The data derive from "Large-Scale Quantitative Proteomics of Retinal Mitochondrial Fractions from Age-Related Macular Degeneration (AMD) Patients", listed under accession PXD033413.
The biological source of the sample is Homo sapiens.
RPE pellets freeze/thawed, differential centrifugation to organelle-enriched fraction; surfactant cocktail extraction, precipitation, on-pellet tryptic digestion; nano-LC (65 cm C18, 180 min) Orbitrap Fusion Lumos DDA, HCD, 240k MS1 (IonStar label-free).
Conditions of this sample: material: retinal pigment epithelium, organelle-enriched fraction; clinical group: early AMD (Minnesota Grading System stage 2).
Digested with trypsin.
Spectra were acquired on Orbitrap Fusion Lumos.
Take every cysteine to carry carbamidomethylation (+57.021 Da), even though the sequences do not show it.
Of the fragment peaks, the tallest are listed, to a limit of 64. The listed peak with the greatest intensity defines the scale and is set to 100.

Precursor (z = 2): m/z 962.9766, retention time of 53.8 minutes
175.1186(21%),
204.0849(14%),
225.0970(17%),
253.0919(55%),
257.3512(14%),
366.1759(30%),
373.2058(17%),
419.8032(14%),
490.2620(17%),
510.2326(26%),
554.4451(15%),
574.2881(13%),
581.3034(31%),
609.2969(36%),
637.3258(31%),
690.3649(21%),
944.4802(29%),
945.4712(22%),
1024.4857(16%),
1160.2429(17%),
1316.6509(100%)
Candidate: DHLSGVPTDVTVTETPEK 90%
Mods: none; Molecular formula: C82H133N21O32; Monoisotopic mass: 1923.9426 Da; Precursor mass error: -2.0 ppm; Share of listed intensity explained: 56%; Bonds covered: 5 of 17; Protein: Mitochondrial nucleoid-associated protein 1 (MTNAP1, Q9BSJ5); Stretches of unproven order: D1-H2, S4-G5, P7-T15, P16-K18
Peak annotations:
225.10,a2+
253.09,b2+
366.18,b3+
373.21,y3+
510.23,b5+
581.30,a6+
609.30,b6+
1316.65,y12+